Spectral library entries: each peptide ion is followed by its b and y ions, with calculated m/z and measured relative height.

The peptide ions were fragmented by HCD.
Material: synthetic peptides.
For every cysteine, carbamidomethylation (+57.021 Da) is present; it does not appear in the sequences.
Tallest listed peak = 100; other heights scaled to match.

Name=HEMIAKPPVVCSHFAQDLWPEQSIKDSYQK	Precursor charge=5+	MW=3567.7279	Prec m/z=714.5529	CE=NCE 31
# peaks
1508.738:4 <y12>
1322.659:62 <y11>
1225.606:10 <y10>
1124.046:7 <b19++>
1096.563:12 <y9>
1042.010:4 <y17++>
1031.006:20 <b18++>
996.496:3 <y25+++>
974.464:18 <b17++>
968.505:31 <y8>
953.797:5 <y24+++>
934.456:5 <b24+++>
921.446:10 <y23+++>
916.950:7 <b16++>
881.473:14 <y7>
868.928:7 <y14++>
852.921:7 <b15++>
817.403:10 <b14++>
811.415:9 <y13++>
782.050:3 <b20+++>
768.389:32 <y6>
754.873:26 <y12++>
749.699:5 <b19+++>
743.868:15 <b13++>
740.695:5 <y18+++>
710.365:38 <b6>
687.673:13 <b18+++>
675.339:9 <b12++>
661.833:100 <y11++>
649.978:86 <b17+++>
640.294:24 <y5>
631.823:4 <b11++>
613.307:8 <y10++>
611.636:8 <b16+++>
582.270:71 <b5>
568.950:10 <b15+++>
551.807:4 <b10++>
548.785:12 <y9++>
545.271:9 <b14+++>
525.267:23 <y4>
511.233:59 <b4>
502.273:8 <b9++>
496.248:12 <b13+++>
484.756:7 <y8++>
452.739:5 <b8++>
438.235:3 <y3>
404.213:53 <b7++>
398.149:45 <b3>
275.171:9 <y2>
267.109:80 <b2>
147.113:33 <y1>

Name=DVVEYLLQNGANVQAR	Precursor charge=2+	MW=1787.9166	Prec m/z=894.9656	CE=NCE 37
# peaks
1475.760:4 <y13>
1346.718:13 <y12>
1183.654:39 <y11>
1070.570:79 <y10>
957.486:87 <y9>
829.427:80 <y8>
719.361:13 <b6>
715.385:94 <y7>
658.363:15 <y6>
606.277:29 <b5>
587.326:24 <y5>
473.283:20 <y4>
443.214:82 <b4>
415.217:10 <y8++>
374.215:37 <y3>
314.171:78 <b3>
246.156:25 <y2>
215.103:100 <b2>
175.119:46 <y1>

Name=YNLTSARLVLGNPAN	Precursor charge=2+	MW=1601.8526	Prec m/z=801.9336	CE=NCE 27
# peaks
1325.754:3 <y13>
1302.716:56 <b12>
1212.670:7 <y12>
1188.674:9 <b11>
1131.652:30 <b10>
1111.622:6 <y11>
1024.590:2 <y10>
1018.568:22 <b9>
953.553:2 <y9>
919.500:4 <b8>
806.416:4 <b7>
735.907:4 <b14++>
700.388:6 <b13++>
684.367:2 <y7>
651.862:13 <b12++>
594.840:2 <b11++>
585.299:12 <y6>
566.330:2 <b10++>
492.245:3 <b4>
472.215:10 <y5>
415.194:6 <y4>
391.198:6 <b3>
301.151:100 <y3>
278.114:24 <b2>
204.098:5 <y2>
133.061:5 <y1>

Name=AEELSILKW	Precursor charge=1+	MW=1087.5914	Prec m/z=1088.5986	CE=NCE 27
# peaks
888.519:17 <y7>
884.509:19 <b8>
759.476:17 <y6>
756.414:73 <b7>
646.392:35 <y5>
643.330:100 <b6>
559.360:25 <y4>
530.246:98 <b5>
446.276:67 <y3>
443.214:56 <b4>
333.192:75 <y2>
330.130:52 <b3>
201.087:19 <b2>